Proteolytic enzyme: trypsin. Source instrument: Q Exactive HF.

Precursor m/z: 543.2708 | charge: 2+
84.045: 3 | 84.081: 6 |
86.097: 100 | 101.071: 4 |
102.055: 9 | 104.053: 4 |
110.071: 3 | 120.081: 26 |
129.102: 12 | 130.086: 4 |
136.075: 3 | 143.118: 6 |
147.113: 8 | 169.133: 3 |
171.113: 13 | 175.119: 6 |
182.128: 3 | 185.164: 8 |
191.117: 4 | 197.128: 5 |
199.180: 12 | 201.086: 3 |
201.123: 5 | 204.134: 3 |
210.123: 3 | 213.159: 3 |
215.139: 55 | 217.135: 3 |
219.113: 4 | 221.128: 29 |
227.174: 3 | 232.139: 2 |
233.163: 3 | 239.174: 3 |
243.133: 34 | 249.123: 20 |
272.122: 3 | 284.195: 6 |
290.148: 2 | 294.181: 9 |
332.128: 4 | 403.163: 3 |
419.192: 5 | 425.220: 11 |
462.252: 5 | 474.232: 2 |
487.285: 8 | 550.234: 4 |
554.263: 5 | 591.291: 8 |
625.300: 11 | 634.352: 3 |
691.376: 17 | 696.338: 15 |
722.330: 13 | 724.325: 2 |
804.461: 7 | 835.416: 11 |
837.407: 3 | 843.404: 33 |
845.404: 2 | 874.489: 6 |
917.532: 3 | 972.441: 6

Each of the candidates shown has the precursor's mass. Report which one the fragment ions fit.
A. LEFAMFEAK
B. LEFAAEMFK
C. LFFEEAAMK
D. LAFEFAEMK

B, which is LEFAAEMFK. A count of matched b and y ions gives 6 for A, 9 for B, 2 for C and 3 for D.

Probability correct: 99%
Matched peaks:
86.097  L/I immonium
215.139  a2
243.133  b2
843.404  y7
120.081  F immonium
696.338  y6
129.102  y1-18
625.300  y5
425.220  y3
294.181  y2
102.055  E immonium
147.113  y1
84.081  K-17 immonium
972.441  y8
554.263  y4
419.192  internal-EFAA
219.113  internal-FA
130.086  y1-17
332.128  internal-AEM
104.053  M immonium
191.117  internal-FA-28
84.045  E-18 immonium
272.122  internal-AAE
403.163  internal-AAEM
201.086  internal-AE
290.148  internal-FAA
Likely co-fragmented peptide: TFIMEVMGR (2+, m/z 542.27): y1 175.119, y2 232.139, b2 249.123, y4 462.252, y5 591.291, y6 722.330, y7 835.416